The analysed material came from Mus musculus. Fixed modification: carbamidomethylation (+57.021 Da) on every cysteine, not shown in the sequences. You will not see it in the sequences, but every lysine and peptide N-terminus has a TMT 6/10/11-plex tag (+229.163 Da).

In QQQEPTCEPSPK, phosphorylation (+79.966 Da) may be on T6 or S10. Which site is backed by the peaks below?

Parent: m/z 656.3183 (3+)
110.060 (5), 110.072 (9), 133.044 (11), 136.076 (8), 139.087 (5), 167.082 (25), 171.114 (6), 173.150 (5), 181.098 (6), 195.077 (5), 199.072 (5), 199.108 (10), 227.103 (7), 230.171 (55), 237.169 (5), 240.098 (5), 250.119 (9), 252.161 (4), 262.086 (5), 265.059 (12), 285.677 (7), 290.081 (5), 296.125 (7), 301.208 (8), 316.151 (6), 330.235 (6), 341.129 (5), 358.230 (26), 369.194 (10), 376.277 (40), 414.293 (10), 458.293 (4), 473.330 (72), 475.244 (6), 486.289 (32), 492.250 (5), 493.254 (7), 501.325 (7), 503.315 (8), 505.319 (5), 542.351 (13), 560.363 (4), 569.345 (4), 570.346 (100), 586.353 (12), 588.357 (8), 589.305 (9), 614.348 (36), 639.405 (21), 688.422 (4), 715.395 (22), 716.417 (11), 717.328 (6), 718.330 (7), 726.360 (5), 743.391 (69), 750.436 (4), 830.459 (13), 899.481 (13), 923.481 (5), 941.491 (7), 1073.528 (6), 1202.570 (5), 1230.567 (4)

A fit to y4^2+ at 369.194, b6 at 941.491 and b8 at 1230.567 is obtained with S10 and not with T6. S10 carries the modification: QQQEPTCEPS[+79.9663]PK.

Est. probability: 99%
Peak labels:
133.044 Imm-C(cam)
171.114 internal PT-28
181.098 internal PT-18
199.108 internal PT
227.103 internal EP
230.171 cleaved tag
237.169 y2^2+
262.086 internal TC
265.059 internal PS[+79.9663]
290.081 internal CE
330.235 a1
358.230 b1
369.194 y4^2+
376.277 y1
458.293 a2
473.330 y2
486.289 b2
542.351 y3-98
586.353 a3
614.348 b3
639.405 y4-98
715.395 a4
726.360 b4-17
743.391 b4
923.481 b6-18
941.491 b6
1202.570 a8
1230.567 b8